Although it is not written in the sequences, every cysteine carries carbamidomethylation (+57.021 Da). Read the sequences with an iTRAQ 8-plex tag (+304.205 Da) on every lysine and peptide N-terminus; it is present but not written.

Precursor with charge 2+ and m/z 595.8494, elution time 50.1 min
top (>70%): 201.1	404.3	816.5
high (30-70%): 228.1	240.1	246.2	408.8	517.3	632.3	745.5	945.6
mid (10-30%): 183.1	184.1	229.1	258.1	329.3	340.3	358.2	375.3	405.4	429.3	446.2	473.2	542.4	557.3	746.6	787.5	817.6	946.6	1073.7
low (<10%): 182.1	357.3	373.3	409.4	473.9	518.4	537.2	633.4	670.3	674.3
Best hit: VLDLAEQV, confident, 99%
Mods: only the fixed ones
Intensity explained: 64%
Bond coverage: 7 of 7
Observed mass: 1189.684 Da
Order not shown by the fragments: none
Peak labels: 228.1 = y2-18; 246.2 = y2; 357.3 = y3-18; 358.2 = y3-17; 373.3 = b4^2+; 375.3 = y3; 404.3 = b1; 405.4 = b1 M+1; 429.3 = y4-17; 446.2 = y4; 517.3 = b2; 518.4 = b2 M+1; 542.4 = y5-17; 632.3 = b3; 633.4 = b3 M+1; 674.3 = y6; 745.5 = b4; 746.6 = b4 M+1; 787.5 = y7; 816.5 = b5; 817.6 = b5 M+1; 945.6 = b6; 946.6 = b6 M+1; 1073.7 = b7

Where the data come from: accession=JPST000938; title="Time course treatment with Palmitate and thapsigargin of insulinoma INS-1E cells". The sample comes from Rattus rattus. Experimental condition: material: INS-1E insulinoma cells; strain: INS-1E. Digestion: trypsin. Spectra from LTQ Orbitrap Velos, fragmentation method CID. Fragment m/z values are accurate only to about 0.5.